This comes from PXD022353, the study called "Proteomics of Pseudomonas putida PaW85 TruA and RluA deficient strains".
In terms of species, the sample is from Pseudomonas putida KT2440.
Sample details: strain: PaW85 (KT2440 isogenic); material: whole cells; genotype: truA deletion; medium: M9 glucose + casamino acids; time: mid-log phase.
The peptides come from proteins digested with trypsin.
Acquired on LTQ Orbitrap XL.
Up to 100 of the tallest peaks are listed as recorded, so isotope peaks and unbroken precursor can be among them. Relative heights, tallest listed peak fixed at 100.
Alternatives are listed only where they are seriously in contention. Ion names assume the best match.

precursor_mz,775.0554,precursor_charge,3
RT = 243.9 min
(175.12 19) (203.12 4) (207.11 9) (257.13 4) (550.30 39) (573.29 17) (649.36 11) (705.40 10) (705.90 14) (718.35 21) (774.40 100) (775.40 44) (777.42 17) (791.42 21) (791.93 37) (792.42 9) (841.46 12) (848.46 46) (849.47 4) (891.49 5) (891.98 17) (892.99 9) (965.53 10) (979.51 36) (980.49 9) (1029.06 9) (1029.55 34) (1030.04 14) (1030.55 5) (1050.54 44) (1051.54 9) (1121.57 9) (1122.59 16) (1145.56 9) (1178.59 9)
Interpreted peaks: 175.12: y1, 550.30: y4, 649.36: y5, 777.42: y6, 848.46: y7, 979.51: y8, 1050.54: y9, 1178.59: y10, 718.35: b6, 1145.56: b10, 207.11: a2, 257.13: internal QQ, 849.47: y7 isotope, 1051.54: y9 isotope
Peptide call: AYQQQVIENAQAMAQVFIDR, good, 90%
Mods: none | Chemical formula: C101H159N29O32S | Monoisotopic mass: 2322.1427 Da | Precursor error: +0.7 ppm | Cleavages seen: 9 of 19 | From protein: Serine hydroxymethyltransferase 1 (glyA1, Q88R12) | Residues: 286-305